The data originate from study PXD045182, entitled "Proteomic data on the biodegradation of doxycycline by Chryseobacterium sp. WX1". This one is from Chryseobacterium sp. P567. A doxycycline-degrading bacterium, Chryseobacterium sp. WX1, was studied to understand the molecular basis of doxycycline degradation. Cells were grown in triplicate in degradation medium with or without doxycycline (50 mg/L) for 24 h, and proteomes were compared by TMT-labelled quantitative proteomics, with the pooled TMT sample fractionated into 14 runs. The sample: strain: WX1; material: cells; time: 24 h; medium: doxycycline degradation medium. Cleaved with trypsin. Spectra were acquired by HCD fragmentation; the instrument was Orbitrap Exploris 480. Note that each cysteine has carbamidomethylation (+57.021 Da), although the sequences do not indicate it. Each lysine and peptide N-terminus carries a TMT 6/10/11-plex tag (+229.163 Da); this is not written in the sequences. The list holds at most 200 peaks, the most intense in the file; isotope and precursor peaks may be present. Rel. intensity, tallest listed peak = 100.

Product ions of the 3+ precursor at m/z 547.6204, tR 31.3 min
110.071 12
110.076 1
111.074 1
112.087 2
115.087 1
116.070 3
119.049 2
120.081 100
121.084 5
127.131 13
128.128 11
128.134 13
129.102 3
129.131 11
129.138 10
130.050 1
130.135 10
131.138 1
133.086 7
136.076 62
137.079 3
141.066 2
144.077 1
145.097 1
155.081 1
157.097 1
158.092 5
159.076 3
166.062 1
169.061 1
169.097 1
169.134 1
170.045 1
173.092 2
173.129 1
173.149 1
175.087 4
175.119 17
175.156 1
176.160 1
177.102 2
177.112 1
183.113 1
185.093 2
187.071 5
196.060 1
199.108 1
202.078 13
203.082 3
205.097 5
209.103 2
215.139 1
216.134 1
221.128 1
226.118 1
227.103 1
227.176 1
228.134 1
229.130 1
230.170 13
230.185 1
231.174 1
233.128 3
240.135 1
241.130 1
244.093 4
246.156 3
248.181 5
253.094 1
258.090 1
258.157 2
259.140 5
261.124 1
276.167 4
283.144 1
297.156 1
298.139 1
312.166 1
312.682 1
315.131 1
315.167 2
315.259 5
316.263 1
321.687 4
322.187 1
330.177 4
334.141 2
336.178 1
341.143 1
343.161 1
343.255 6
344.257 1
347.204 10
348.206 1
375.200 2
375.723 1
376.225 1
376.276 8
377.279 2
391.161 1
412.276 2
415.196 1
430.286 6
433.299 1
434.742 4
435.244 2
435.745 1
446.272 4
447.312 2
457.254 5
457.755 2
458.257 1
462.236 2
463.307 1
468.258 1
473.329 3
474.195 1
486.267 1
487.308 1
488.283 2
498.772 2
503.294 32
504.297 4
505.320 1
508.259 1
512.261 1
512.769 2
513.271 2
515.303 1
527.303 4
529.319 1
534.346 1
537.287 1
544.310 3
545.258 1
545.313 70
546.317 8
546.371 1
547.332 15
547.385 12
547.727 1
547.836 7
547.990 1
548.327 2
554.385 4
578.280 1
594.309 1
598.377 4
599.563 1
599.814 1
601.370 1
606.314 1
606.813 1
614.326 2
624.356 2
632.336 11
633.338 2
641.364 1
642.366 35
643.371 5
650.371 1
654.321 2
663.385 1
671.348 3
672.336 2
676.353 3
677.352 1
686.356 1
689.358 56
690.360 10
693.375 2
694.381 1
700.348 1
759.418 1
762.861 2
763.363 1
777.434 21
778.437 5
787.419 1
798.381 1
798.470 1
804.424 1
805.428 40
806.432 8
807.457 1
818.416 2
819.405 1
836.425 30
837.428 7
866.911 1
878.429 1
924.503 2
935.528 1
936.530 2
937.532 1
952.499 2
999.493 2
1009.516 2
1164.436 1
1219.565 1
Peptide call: ISDPYFGEGVATR
Certainty: secure
PTMs: only the fixed ones
Elemental formula: C71[13C]4H114N17[15N]O23
Error: -0.9 ppm
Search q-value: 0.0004
Annotation: 120.081 = immonium F, 545.313 = b3+, 136.076 = immonium Y, 689.358 = y7+, 805.428 = b5+, 642.366 = b4+, 503.294 = y5+, 836.425 = y8+, 777.434 = a5+, 175.119 = y1+, 230.170 = intact tag, 127.131 = reporter, 128.134 = reporter, 632.336 = y6+, 129.131 = reporter, 128.128 = reporter, 347.204 = y3+, 690.360 = y7+ M+1, 130.135 = reporter, 129.138 = reporter, 806.432 = b5+ M+1, 546.317 = b3+ M+1, 837.428 = y8+ M+1, 343.255 = b1+, 430.286 = b2+, 205.097 = internal-FG, 187.071 = internal-GE, 259.140 = y2-NH3+, 643.371 = b4+ M+1, 121.084 = immonium F M+1, 158.092 = y1-NH3+, 778.437 = a5+ M+1, 315.259 = a1+, 446.272 = y4+, 330.177 = y3-NH3+, 527.303 = b3-H2O+, 244.093 = internal-GEG, 276.167 = y2+, 504.297 = y5+ M+1, 233.128 = internal-PY-CO, 137.079 = immonium Y M+1, 671.348 = y7-H2O+, 129.102 = internal-GV-CO, 159.076 = internal-GE-CO, 177.102 = internal-FG-CO, 633.338 = y6+ M+1, 258.157 = y2-H2O+, 924.503 = a6+, 173.092 = internal-AT, 672.336 = y7-NH3+, 999.493 = y9+, 1009.516 = b7+, 112.087 = immonium R-NH3, 818.416 = y8-H2O+, 614.326 = y6-H2O+, 412.276 = b2-H2O+, 334.141 = internal-FGE, 624.356 = b4-H2O+, 952.499 = b6+, 336.178 = y7-H2O++, 343.161 = internal-GEGV, 819.405 = y8-NH3+, 348.206 = y3+ M+1, 228.134 = internal-GVA, 261.124 = internal-PY, 391.161 = internal-FGEG, 231.174 = intact tag M+1, 145.097 = internal-AT-CO, 787.419 = b5-H2O+, 131.138 = reporter, 486.267 = y5-NH3+, 169.061 = internal-GE-H2O, 157.097 = internal-GV, 155.081 = internal-AT-H2O, 344.257 = b1+ M+1, 316.263 = a1+ M+1